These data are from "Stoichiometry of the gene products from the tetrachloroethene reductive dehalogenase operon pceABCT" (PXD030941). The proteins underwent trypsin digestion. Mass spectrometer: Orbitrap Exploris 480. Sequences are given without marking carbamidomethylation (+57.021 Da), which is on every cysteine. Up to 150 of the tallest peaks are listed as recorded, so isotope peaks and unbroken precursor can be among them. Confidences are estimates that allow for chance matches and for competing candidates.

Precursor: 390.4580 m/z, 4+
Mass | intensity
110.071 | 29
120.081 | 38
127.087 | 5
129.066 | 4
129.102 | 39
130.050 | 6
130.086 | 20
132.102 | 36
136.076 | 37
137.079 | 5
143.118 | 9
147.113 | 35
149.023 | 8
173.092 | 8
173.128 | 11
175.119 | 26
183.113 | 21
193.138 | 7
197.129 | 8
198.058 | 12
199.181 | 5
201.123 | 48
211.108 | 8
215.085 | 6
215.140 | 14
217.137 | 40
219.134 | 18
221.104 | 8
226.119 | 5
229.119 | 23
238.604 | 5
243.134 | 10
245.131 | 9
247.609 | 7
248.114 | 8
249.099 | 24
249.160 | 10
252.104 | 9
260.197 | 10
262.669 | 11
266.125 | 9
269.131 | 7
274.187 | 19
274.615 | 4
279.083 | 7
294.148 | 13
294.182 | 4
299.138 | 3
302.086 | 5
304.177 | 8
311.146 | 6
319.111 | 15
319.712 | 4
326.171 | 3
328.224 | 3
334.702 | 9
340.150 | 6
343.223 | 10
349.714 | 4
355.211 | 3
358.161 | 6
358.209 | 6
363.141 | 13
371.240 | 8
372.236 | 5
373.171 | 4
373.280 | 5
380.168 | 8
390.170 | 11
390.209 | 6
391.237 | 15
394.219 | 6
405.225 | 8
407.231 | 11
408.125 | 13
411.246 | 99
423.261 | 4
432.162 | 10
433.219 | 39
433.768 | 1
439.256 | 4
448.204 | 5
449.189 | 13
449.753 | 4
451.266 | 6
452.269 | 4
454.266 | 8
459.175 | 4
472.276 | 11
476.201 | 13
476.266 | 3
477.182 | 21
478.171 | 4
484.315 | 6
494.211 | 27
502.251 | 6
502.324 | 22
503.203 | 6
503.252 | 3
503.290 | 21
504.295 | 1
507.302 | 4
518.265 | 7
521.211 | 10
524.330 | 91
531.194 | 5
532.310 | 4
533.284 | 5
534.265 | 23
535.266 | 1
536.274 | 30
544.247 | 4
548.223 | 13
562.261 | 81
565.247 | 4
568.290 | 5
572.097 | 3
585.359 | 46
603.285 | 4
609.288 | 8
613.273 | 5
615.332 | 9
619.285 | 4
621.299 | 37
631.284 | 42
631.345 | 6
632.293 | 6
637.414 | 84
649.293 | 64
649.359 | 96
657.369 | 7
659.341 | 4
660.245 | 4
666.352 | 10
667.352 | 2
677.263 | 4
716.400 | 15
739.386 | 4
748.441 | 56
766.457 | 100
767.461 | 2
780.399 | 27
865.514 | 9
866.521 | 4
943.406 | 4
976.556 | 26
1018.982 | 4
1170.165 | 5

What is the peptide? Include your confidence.
QHNNAEVEIIHVR
Estimated confidence: confident

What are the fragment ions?
110.07 [imm(H)], 175.12 [y(1)], 238.60 [b(4)-H2O^2], 247.61 [b(4)^2], 248.11 [b(2)-H2O], 249.10 [b(2)-NH3], 262.67 [y(4)^2], 266.13 [b(2)], 274.19 [y(2)], 274.62 [b(5)-NH3^2], 340.15 [internal EVE-H2O], 358.16 [internal EVE], 363.14 [b(3)-NH3], 380.17 [b(3)], 394.22 [y(3)-NH3], 411.25 [y(3)], 476.20 [b(4)-H2O], 477.18 [b(4)-NH3], 494.21 [b(4)], 507.30 [y(4)-NH3], 524.33 [y(4)], 548.22 [b(5)-NH3], 565.25 [b(5)], 637.41 [y(5)], 677.26 [b(6)-NH3], 748.44 [y(6)-H2O], 766.46 [y(6)], 767.46 [y(6) 13C], 976.56 [y(8)-H2O]

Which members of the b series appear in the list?
b2, b3, b4 and b5.

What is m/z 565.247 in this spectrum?
m/z 565.247: b(5), the first 5 residues (QHNNA), charge 1+.